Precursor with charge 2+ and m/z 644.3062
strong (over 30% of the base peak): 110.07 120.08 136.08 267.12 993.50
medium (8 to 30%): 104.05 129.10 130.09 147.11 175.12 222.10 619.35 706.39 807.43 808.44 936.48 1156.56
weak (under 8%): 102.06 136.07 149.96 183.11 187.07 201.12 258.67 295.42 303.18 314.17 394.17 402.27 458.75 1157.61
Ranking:
#1 MYGETSPSFIR (prob. 99%)
Matched intensity: 70%; Bond coverage: 7 of 10; Species: Bacillus subtilis
Peak annotations:
102.06,immonium E
104.05,immonium M
120.08,immonium F
136.08,immonium Y
175.12,y1
187.07,GE internal
267.12,a2
619.35,y5
706.39,y6
807.43,y7
936.48,y8
993.50,y9
1156.56,y10

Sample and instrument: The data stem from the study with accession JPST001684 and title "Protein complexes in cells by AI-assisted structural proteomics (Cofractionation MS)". Sample organism: Bacillus subtilis subsp. subtilis str. 168. Experimental condition: strain: 168. The peptides result from digestion with trypsin. Measurements were performed with Q Exactive as the instrument.